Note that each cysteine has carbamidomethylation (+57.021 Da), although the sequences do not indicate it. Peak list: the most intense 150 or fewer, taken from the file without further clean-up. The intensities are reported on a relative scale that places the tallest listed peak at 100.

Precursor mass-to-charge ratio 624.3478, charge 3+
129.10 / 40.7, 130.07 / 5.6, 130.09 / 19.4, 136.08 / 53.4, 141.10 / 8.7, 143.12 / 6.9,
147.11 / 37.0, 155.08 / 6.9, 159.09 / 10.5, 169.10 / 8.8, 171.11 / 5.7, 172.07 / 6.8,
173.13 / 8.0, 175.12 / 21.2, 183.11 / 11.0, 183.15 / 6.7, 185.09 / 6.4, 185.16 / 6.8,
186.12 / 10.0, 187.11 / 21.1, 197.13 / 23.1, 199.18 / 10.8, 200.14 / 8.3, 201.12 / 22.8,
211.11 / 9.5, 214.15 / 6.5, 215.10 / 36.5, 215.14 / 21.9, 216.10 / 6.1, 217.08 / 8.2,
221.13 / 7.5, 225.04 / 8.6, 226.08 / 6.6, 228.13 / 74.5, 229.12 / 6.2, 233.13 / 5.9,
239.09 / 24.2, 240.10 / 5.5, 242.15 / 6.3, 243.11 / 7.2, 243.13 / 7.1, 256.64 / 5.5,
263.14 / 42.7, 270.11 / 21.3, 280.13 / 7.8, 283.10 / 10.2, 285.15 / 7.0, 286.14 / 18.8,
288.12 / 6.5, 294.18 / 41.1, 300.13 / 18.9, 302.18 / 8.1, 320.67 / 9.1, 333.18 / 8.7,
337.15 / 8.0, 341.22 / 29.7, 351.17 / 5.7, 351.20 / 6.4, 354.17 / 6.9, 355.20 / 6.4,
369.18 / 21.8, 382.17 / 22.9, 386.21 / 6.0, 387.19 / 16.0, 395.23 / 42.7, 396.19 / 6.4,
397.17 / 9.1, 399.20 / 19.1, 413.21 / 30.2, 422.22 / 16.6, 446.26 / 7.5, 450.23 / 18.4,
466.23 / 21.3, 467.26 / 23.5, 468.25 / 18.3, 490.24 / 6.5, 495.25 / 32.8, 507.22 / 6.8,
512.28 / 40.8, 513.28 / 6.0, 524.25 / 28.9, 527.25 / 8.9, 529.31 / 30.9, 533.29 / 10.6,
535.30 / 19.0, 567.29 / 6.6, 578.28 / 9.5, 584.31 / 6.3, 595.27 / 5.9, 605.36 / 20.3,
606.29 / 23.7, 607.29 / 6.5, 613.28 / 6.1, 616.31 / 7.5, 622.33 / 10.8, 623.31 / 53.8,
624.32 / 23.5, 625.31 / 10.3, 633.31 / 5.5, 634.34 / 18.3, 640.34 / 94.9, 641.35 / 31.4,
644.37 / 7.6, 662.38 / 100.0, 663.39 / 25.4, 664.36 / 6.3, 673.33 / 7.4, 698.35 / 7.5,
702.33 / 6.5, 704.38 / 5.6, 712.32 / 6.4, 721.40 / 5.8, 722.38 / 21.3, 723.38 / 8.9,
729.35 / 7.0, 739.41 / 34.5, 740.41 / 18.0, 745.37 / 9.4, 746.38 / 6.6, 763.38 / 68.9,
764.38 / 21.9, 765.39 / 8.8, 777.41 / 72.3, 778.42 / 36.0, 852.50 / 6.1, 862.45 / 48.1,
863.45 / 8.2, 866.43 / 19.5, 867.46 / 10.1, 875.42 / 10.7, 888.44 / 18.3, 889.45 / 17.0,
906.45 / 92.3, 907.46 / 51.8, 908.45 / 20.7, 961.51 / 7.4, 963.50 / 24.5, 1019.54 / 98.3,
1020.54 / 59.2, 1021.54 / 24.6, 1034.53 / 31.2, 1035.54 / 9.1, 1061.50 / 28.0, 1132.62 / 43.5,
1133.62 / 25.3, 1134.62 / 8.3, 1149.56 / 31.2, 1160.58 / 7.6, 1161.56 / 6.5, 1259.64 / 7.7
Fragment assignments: 147.11 = y1, 294.18 = y2, 395.23 = y3, 605.36 = y5, 662.38 = y6, 777.41 = y7, 906.45 = y8, 1019.54 = y9, 1132.62 = y10, 228.13 = b2, 341.22 = b3, 512.28 = b5, 640.34 = b6, 739.41 = b7, 852.50 = b8, 129.10 = y1-H2O, 130.09 = y1-NH3, 644.37 = y6-H2O, 888.44 = y8-H2O, 211.11 = b2-NH3, 495.25 = b5-NH3, 622.33 = b6-H2O, 721.40 = b7-H2O, 722.38 = b7-NH3, 200.14 = a2, 143.12 = IG-CO internal, 155.08 = GP internal, 171.11 = IG internal, 172.07 = GN internal, 197.13 = LT-H2O internal, 214.15 = QI-CO internal, 215.14 = LT internal, 242.15 = QI internal, 243.11 = NQ internal, 243.13 = IE internal, 270.11 = DGP internal, 285.15 = IGN internal, 300.13 = GNQ internal, 399.20 = GNQV internal, 413.21 = QIGN internal, 663.39 = y6 iso1, 723.38 = b7-NH3 iso1, 740.41 = b7 iso1, 778.42 = y7 iso1, 889.45 = y8-H2O iso1, 907.46 = y8 iso1, 1020.54 = y9 iso1, 1021.54 = y9 iso2, 1133.62 = y10 iso1, 1134.62 = y10 iso2
ID: VQIGNQVIIEDGPLTFK
Est. probability: 99%
Alternative assignments: none in contention
Modifications: none | Precursor mass error: +0.8 ppm | Intensity explained: 51% | Bond coverage: 13 of 16 | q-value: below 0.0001 | Protein: Pyruvate kinase (MEDL_68275, A0A8S3VRA1)

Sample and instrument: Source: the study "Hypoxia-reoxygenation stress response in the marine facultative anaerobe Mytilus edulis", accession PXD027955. The specimen is from Mytilus edulis. Recorded for this sample: material: digestive gland mitochondria; extract: phosphoprotein enrichment; treatment: hypoxia-reoxygenation (10 min anoxia, 15 min reoxygenation). Digest: trypsin. The peptides were measured on Q Exactive.